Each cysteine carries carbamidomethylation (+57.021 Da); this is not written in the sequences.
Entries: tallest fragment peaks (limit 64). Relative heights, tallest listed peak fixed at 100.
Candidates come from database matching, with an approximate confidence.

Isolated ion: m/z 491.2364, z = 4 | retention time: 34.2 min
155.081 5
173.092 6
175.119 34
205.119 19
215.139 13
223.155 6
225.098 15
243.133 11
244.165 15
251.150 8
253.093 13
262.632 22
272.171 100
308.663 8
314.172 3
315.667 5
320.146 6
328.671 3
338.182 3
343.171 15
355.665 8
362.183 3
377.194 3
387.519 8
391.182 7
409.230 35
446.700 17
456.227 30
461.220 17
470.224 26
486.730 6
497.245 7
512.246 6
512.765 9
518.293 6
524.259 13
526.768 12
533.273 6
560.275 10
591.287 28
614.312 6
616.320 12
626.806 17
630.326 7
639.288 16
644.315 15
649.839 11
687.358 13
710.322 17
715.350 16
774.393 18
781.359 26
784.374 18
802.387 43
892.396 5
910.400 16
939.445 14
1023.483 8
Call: ADRPGFASHLEAADDHPR (very strong)
Molecular formula: C83H124N28O28
Theoretical neutral mass: 1960.9140 Da
Precursor error: +1.3 ppm
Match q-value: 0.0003
Source protein: Integrin beta (ITB1, C0HBK5)
Location: 743-760
Annotated peaks: 175.119 [y(1)] | 272.171 [y(2)] | 409.230 [y(3)] | 205.119 [y(3)(2+)] | 524.259 [y(4)] | 262.632 [y(4)(2+)] | 639.288 [y(5)] | 320.146 [y(5)(2+)] | 710.322 [y(6)] | 355.665 [y(6)(2+)] | 781.359 [y(7)] | 391.182 [y(7)(2+)] | 910.400 [y(8)] | 1023.483 [y(9)] | 512.246 [y(9)(2+)] | 387.519 [y(10)(3+)] | 343.171 [b(3)] | 497.245 [b(5)] | 644.315 [b(6)] | 715.350 [b(7)] | 802.387 [b(8)] | 939.445 [b(9)] | 470.224 [b(9)(2+)] | 526.768 [b(10)(2+)] | 591.287 [b(11)(2+)] | 626.806 [b(12)(2+)] | 892.396 [y(8)-H2O] | 446.700 [y(8)-H2O(2+)] | 784.374 [b(8)-H2O] | 461.220 [b(9)-H2O(2+)] | 616.320 [a(6)] | 687.358 [a(7)] | 774.393 [a(8)] | 486.730 [p-H2O(4+)] | 155.081 [internal PG] | 215.139 [internal LE-CO] | 223.155 [internal HL-CO] | 225.098 [internal SH] | 243.133 [internal LE] | 251.150 [internal HL] | 253.093 [internal DH] | 314.172 [internal LEA] | 338.182 [internal SHL]

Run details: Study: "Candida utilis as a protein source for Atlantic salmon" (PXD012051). The specimen is from Salmo salar. Conditions of this sample: material: blood plasma. Proteolysis was carried out with trypsin. Analysis was carried out on Q Exactive.